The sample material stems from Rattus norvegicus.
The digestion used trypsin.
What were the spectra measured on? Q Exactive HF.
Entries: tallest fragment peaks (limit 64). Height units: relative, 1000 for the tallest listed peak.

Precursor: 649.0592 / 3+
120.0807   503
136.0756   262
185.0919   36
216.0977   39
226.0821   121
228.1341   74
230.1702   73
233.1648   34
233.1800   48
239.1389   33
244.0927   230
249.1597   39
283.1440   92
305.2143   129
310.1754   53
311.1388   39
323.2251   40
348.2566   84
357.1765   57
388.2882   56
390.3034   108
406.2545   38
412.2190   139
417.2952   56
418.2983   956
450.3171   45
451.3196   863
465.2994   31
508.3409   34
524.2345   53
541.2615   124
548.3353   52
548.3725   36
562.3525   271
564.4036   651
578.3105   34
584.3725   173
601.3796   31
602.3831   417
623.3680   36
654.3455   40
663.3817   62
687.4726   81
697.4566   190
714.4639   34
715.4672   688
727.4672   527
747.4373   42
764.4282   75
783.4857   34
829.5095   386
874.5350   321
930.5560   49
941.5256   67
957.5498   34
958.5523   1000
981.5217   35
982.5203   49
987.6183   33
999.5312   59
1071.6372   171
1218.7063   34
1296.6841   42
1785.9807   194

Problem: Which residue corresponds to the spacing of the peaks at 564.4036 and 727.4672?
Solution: With a residue mass of 163.0633, tyrosine (Y) matches the gap of 163.0636.

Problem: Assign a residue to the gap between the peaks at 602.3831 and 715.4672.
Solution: The spacing of 113.0841 matches leucine or isoleucine (L/I), whose residue mass is 113.0841.

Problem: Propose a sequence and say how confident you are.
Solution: [TMTpro]-IPSLNELFYLK[TMTpro]
Chance of being right: 0.99

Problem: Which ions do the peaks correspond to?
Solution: 451.3196 -> y1 | 564.4036 -> y2 | 727.4672 -> y3 | 874.5350 -> y4 | 987.6183 -> y5 | 418.2983 -> b1 | 602.3831 -> b3 | 715.4672 -> b4 | 829.5095 -> b5 | 958.5523 -> b6 | 1071.6372 -> b7 | 1218.7063 -> b8 | 584.3725 -> b3-H2O | 697.4566 -> b4-H2O | 941.5256 -> b6-NH3 | 390.3034 -> a1 | 687.4726 -> a4 | 930.5560 -> a6 | 185.0919 -> int(PS) | 216.0977 -> int(NE-CO) | 226.0821 -> int(NE-H2O) | 228.1341 -> int(LN) | 244.0927 -> int(NE) | 283.1440 -> int(FY-CO) | 311.1388 -> int(FY) | 357.1765 -> int(LNE) | 412.2190 -> int(PSLN) | 541.2615 -> int(PSLNE) | 654.3455 -> int(PSLNEL) | 120.0807 -> F immonium | 136.0756 -> Y immonium | 305.2143 -> whole tag